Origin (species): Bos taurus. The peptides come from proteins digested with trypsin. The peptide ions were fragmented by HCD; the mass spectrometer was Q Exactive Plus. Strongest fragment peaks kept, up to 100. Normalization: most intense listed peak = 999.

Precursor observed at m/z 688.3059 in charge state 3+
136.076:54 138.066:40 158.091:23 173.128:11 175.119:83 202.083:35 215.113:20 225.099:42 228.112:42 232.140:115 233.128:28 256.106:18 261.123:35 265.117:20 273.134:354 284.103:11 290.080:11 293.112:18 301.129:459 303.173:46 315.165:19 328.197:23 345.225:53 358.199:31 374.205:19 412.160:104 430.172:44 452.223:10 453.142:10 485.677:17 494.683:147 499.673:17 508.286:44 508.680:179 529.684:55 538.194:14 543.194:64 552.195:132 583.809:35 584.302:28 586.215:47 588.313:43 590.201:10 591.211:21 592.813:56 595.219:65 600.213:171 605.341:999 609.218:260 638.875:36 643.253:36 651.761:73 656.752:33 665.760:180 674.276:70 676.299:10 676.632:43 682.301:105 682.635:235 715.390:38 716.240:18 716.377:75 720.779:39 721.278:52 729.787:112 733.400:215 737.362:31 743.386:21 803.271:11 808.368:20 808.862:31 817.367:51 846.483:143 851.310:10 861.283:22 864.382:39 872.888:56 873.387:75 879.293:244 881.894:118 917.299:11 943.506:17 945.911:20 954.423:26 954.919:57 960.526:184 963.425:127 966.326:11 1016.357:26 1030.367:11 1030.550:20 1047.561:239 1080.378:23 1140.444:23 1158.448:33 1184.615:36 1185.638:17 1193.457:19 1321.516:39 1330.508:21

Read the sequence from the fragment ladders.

Taking the precursor at m/z 688.3059 with its charge of 3+, we get a neutral mass of 2061.896 Da.

Series: y; read from: C-terminus; start: water plus a proton (19.018):
y1 175.119: +156.101 = R
y2 232.140: +57.021 = G
y3 345.225: +113.085 = L/I
y4 508.286: +163.061 = Y
y5 605.341: +97.055 = P
y6 733.400: +128.059 = Q
y7 846.483: +113.083 = L/I
y8 960.526: +114.043 = N
y9 1047.561: +87.035 = S
y10 1184.615: +137.054 = H
Final y -> MH+: 878.29 = a gap that this step does not resolve

b series | from N-terminus | start H+ (1.007):
b2 301.129: +300.122 = a gap that could be H + Y, or N + W
b3 430.172: +129.043 = E
b4 590.201: +160.029 = C(+57.02)
b? 879.293: +289.092 = a gap that could be C(+57.02) + E
b? 1016.357: +137.064 = H
b? 1330.508: +314.151 = a gap that could be Q + W

The steps fix <300.122>EC(cam)<289.092>HSNLQPYLGR, where a mass stands for residues that they leave open. L is written for L/I.

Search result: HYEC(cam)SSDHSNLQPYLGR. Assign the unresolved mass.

300.122 Da is HY, whose residues add up to 300.122.
289.092 Da is SSD, whose residues add up to 289.091.
Whole peptide: calculated 2061.896 Da, measured 2061.896.

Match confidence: 99%
Peak labels:
* 136.076 = Y immonium
* 158.091 = y1-NH3+
* 175.119 = y1+
* 202.083 = int. SN
* 215.113 = y2-NH3+
* 225.099 = int. HS
* 232.140 = y2+
* 233.128 = int. PY-CO
* 261.123 = int. PY
* 265.117 = int. YE-CO
* 273.134 = a2+
* 290.080 = int. EC(cam)
* 293.112 = int. YE
* 301.129 = b2+
* 303.173 = y5++
* 315.165 = int. SNL
* 328.197 = y3-NH3+
* 345.225 = y3+
* 374.205 = int. PYL
* 412.160 = b3-H2O+
* 430.172 = b3+
* 452.223 = int. HSNL
* 453.142 = int. YEC(cam)
* 499.673 = b8-H2O++
* 508.286 = y4+
* 508.680 = b8++
* 543.194 = b9-H2O++
* 552.195 = b9++
* 583.809 = y10-H2O++
* 584.302 = y10-NH3++
* 588.313 = y5-NH3+
* 590.201 = b4+
* 592.813 = y10++
* 600.213 = b10-H2O++
* 605.341 = y5+
* 609.218 = b10++
* 656.752 = b11-H2O++
* 665.760 = b11++
* 682.301 = parent-H2O+++
* 682.635 = parent-NH3+++
* 716.377 = y6-NH3+
* 720.779 = b12-H2O++
* 721.278 = b12-NH3++
* 729.787 = b12++
* 733.400 = y6+
* 737.362 = y13++
* 808.368 = y14-H2O++
* 808.862 = y14-NH3++
* 817.367 = y14++
* 846.483 = y7+
* 861.283 = b7-H2O+
* 872.888 = y15-H2O++
* 873.387 = y15-NH3++
* 879.293 = b7+
* 881.894 = y15++
* 943.506 = y8-NH3+
* 954.423 = y16-H2O++
* 954.919 = y16-NH3++
* 960.526 = y8+
* 963.425 = y16++
* 1016.357 = b8+
* 1047.561 = y9+
* 1184.615 = y10+
* 1330.508 = b11+